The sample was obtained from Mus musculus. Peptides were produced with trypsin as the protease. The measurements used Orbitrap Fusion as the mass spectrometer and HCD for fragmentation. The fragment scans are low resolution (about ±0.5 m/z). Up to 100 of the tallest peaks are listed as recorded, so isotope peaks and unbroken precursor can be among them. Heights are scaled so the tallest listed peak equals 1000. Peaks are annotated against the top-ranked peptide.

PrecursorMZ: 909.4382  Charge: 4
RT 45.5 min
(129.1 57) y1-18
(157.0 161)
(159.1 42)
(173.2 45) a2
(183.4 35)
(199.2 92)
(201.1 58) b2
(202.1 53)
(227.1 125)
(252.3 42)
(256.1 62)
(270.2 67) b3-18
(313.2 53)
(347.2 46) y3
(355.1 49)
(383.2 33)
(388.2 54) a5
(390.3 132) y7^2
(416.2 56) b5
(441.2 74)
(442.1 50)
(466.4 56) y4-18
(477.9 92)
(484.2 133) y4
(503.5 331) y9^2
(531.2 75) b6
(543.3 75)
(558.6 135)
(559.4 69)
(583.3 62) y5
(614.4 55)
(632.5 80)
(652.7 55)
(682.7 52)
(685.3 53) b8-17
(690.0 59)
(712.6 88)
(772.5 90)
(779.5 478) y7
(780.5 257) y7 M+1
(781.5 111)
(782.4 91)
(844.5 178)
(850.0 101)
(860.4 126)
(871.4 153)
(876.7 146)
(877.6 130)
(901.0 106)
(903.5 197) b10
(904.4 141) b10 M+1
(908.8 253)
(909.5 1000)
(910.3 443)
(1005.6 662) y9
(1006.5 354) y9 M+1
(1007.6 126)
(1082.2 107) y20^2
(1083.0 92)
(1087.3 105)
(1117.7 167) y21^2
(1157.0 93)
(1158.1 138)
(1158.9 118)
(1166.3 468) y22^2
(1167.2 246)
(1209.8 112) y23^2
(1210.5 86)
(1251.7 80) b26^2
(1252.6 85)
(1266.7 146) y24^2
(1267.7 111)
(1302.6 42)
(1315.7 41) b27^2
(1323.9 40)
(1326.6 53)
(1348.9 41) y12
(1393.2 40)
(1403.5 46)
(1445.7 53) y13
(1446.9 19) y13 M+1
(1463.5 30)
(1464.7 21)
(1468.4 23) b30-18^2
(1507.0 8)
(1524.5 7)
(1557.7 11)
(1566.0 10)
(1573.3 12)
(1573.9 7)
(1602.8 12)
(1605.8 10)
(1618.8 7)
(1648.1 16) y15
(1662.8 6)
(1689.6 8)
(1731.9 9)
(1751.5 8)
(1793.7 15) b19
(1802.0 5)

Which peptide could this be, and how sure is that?
LSSGADGNNSSLNSPASFSGHTTPSQQPEPVVHSLK (prob. 99%)

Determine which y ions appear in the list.
y3, y4, y5, y7, y9, y12, y13, y15, y20, y21, y22, y23 and y24.